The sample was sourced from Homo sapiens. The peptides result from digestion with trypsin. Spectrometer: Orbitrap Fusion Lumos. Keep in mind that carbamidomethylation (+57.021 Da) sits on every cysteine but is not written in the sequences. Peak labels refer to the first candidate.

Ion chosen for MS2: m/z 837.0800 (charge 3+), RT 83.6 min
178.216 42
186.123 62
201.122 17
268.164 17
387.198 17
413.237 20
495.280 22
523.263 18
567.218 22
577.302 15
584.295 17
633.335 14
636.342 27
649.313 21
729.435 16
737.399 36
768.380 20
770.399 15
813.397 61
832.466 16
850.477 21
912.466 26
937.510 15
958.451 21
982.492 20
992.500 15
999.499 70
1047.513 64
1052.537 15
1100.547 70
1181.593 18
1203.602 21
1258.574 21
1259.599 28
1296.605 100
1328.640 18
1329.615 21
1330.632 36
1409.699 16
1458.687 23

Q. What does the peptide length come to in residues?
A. Length: 23 residues.

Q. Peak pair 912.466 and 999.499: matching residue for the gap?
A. The residue matching the gap of 87.033 is serine (S), residue mass 87.032.

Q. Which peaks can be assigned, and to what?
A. b13 = 1296.61 | y9 = 1100.55 | y8 = 999.50 | y6 = 813.40 | b8 = 737.40 | b7 = 636.34 | y7 = 912.47 | b9 = 850.48 | y8-NH3 = 982.49 | b6 = 523.26 | b12 = 1181.59 | y11 = 1328.64 | internal LS = 201.12 | y4 = 584.30 | b14 = 1409.70 | b9-H2O = 832.47 | b10 = 937.51 | b11 = 1052.54

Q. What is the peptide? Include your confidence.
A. SGLAGHLTLSDEDLTSVTQNHWK 0.98